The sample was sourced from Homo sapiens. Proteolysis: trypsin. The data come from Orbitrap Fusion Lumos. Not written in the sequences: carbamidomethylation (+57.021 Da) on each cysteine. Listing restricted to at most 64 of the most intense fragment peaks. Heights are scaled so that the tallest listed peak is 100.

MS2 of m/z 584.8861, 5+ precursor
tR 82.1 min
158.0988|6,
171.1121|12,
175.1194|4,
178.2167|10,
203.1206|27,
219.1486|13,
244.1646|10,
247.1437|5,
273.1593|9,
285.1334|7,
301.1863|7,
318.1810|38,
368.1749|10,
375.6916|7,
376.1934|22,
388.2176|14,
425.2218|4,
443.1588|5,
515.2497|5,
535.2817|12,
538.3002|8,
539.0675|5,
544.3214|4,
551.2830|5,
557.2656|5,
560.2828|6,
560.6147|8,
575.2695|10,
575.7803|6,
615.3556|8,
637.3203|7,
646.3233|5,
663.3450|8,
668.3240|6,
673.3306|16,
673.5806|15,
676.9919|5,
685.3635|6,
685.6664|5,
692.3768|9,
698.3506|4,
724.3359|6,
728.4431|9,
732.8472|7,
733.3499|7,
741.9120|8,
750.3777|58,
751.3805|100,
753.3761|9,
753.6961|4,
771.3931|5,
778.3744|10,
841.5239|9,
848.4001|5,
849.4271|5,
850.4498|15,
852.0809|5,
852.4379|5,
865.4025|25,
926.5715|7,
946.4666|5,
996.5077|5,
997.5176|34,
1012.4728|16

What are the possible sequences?
MVHFLTHYADKIESVHFSDQFSGPK
How sure: high, 99%
Close rivals: none in contention

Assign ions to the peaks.
244.1646 → y2 +PK
301.1863 → y3 +G
388.2176 → y4 +S
535.2817 → y5 +F
663.3450 → y6 +Q
778.3744 → y7 +D
865.4025 → y8 +S
1012.4728 → y9 +F
575.2695 → y10²⁺ +H
668.3240 → y12²⁺ +SV
732.8472 → y13²⁺ +E
946.4666 → y17²⁺
685.6664 → y18³⁺ +Y
368.1749 → b3 +MVH
515.2497 → b4 +F
646.3233 → y6-NH3
724.3359 → y13-NH3²⁺
203.1206 → a2
733.3499 → y13²⁺ 13C
Apparently also in the isolation window: AVFVPDIYSR, 2+, precursor 583.81. Ions: b2 171.1121, y1 175.1194, b3 318.1810, y4 538.3002, y6 750.3777, y8 996.5077